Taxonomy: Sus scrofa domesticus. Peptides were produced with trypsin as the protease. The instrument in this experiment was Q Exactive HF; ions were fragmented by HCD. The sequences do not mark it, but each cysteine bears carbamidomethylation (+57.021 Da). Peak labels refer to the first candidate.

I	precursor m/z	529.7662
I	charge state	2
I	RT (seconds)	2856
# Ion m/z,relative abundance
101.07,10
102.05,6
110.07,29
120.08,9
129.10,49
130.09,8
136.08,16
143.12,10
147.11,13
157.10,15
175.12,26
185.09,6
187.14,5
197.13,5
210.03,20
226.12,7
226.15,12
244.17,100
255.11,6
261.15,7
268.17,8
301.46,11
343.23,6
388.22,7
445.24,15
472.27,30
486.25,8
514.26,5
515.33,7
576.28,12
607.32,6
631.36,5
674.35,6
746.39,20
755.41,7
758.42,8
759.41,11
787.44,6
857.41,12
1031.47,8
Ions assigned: {"y1 +K": 147.11, "y4 +PSG": 388.22, "y5 +G": 445.24, "y6 +M": 576.28, "y8 +GL": 746.39, "y10^2+ +PQ": 486.25, "b2 +SP": 185.09, "y1-H2O": 129.10, "y1-NH3": 130.09, "y9-NH3": 857.41, "a2": 157.10, "imm(Q)": 101.07}
Top candidate: SPQGLMGPSGK
How sure: confident, 99%
Mods: none; Molecular formula: C44H75N13O15S; Monoisotopic mass: 1057.5226 Da; Precursor error: -4.5 ppm; Matched intensity: 31%; Backbone bonds with an ion: 7 of 10; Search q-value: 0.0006; Source protein: Junctional cadherin 5 associated (JCAD, A0A8D1RT29); Taxon: Sus scrofa